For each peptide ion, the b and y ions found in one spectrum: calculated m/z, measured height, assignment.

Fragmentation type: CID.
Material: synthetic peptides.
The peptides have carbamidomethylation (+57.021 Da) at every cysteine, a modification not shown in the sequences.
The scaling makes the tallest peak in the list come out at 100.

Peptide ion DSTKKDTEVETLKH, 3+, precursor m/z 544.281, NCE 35
156.0768  17 y1
203.0663  5 b2
249.6554  2 y4++
284.1717  4 y2
314.1767  2 y5++
338.1690  2 b6++
363.7109  20 y6++
388.6929  2 b7++
397.2558  5 y3
428.2322  2 y7++
432.2089  2 b4
453.2142  9 b8++
478.7560  31 y8++
498.3035  27 y4
502.7484  12 b9++
560.3038  6 b5
567.2697  11 b10++
600.3170  14 y10++
617.7935  7 b11++
627.3461  37 y5
664.3644  6 y11++
674.3356  56 b12++
675.3308  19 b6
714.8883  10 y12++
726.4145  21 y6
738.3831  100 b13++
758.4043  4 y13++
776.3785  4 b7
855.4570  2 y7
905.4211  12 b8
956.5048  1 y8
1004.4895  7 b9
1133.5321  5 b10
1234.5797  4 b11
1347.6638  10 b12

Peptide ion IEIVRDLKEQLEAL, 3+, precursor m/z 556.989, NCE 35
203.1390  10 y2
243.1339  12 b2
332.1816  1 y3
356.2180  2 b3
445.2657  1 y4
455.2864  1 b4
484.3004  2 b8++
548.8217  1 b9++
607.8406  2 y10++
611.3875  2 b5
612.8510  5 b10++
657.3748  6 y11++
669.3930  14 b11++
713.9169  84 y12++
726.4145  3 b6
733.9143  100 b12++
769.4329  97 b13++
778.4381  15 y13++
839.4985  11 b7

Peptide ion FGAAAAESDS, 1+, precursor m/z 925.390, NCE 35
347.1714  2 b4
418.2085  12 b5
437.1514  1 y4
489.2456  13 b6
508.1885  7 y5
579.2256  9 y6
618.2882  44 b7
650.2628  5 y7
705.3203  21 b8
721.2999  16 y8
820.3472  100 b9

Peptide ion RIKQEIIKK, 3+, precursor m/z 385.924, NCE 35
147.1128  5 y1
194.6496  1 y3++
263.6766  3 b4++
270.1924  5 b2
275.2078  1 y2
328.1979  5 b5++
379.7422  100 y6++
398.2874  13 b3
441.2820  6 b7++
443.7896  1 y7++
501.3759  5 y4
505.3295  35 b8++
526.3460  2 b4
630.4185  3 y5
655.3886  2 b5
768.4727  3 b6
881.5567  7 b7

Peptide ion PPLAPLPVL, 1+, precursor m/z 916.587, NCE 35
308.1969  10 b3
328.2231  42 y3
379.2340  58 b4
441.3072  4 y4
476.2867  11 b5
538.3599  41 y5
589.3708  100 b6
609.3970  17 y6
686.4236  5 b7
722.4811  4 y7
785.4920  70 b8
819.5339  13 y8

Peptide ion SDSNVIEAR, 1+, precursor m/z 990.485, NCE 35
503.2096  3 b5
587.3511  1 y5
701.3940  2 y6
788.4261  100 y7
816.3734  1 b8
903.4531  1 y8

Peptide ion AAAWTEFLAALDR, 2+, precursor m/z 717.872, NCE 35
214.1186  2 b3
290.1459  20 y2
400.1979  13 b4
403.2299  36 y3
474.2671  100 y4
501.2456  12 b5
518.2771  1 y9++
545.3042  89 y5
611.3168  29 y10++
630.2882  20 b6
646.8353  10 y11++
658.3882  38 y6
682.3539  5 y12++
777.3566  16 b7
805.4567  59 y7
890.4407  52 b8
934.4993  62 y8
961.4778  58 b9
1032.5149  30 b10
1035.5470  92 y9
1145.5990  22 b11
1221.6262  16 y10
1260.6259  4 b12
1292.6633  5 y11

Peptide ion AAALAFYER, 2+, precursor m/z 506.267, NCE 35
175.1190  3 y1
214.1186  22 b3
304.1616  7 y2
327.2027  28 b4
398.2398  40 b5
399.7109  14 y6++
435.2294  25 y7++
467.2249  27 y3
470.7480  1 y8++
545.3082  21 b6
614.2933  84 y4
685.3304  100 y5
708.3715  7 b7
798.4145  18 y6
837.4141  6 b8
869.4516  22 y7

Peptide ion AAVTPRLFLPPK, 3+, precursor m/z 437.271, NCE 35
143.0815  4 b2
242.1499  2 b3
343.1976  1 b4
484.3080  9 y8++
534.8318  16 y9++
584.3661  100 y10++
619.8846  6 y11++

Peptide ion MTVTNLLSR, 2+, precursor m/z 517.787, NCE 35
175.1190  4 y1
233.0954  28 b2
262.1510  33 y2
332.1638  5 b3
375.2350  34 y3
401.7427  14 y7++
433.2115  11 b4
452.2665  6 y8++
488.3191  17 y4
547.2545  4 b5
602.3621  35 y5
660.3385  7 b6
703.4097  82 y6
773.4226  10 b7
802.4781  100 y7
860.4546  2 b8
903.5258  26 y8

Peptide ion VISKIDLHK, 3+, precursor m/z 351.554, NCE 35
199.1315  3 y3++
213.1598  14 b2
214.6470  2 b4++
420.7505  100 y7++
453.7740  2 b8++
477.2926  23 y8++
625.3668  1 y5